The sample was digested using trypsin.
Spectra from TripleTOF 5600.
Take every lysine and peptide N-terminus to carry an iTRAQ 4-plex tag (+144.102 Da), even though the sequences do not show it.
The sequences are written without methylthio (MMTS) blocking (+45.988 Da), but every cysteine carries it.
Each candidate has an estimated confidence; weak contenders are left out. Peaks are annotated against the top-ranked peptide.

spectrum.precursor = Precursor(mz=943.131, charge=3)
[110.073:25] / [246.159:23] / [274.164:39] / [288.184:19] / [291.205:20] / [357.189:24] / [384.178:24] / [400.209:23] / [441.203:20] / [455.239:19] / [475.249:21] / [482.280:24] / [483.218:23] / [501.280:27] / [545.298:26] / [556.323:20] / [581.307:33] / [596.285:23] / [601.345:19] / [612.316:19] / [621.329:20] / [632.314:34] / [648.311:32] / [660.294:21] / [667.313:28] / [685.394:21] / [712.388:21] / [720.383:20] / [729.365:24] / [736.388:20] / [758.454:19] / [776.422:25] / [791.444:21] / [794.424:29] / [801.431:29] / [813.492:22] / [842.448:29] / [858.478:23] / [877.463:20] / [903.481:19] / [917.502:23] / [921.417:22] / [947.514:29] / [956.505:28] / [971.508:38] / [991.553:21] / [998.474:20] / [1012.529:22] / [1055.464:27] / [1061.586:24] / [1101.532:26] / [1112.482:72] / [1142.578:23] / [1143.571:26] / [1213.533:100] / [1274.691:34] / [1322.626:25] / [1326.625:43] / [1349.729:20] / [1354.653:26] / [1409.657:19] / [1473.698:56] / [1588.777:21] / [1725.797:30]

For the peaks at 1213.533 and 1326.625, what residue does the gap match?
The spacing of 113.092 matches leucine or isoleucine (L/I), whose residue mass is 113.084.

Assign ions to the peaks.
246.159  y2
998.474  y9
1055.464  y10
1112.482  y11
1213.533  y12
1326.625  y13
1473.698  y14
1725.797  y16
501.280  b3
632.314  b4
729.365  b5
842.448  b6
1354.653  b10
110.073  immonium H

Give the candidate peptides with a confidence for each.
ELNMPIIM(ox)HDFLTGGFCANTGLAR
Certainty: fairly confident, 90%
Could also be: none

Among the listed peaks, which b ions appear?
b3, b4, b5, b6 and b10.

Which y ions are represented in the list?
y2, y9, y10, y11, y12, y13, y14 and y16.

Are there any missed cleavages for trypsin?
The peptide contains none.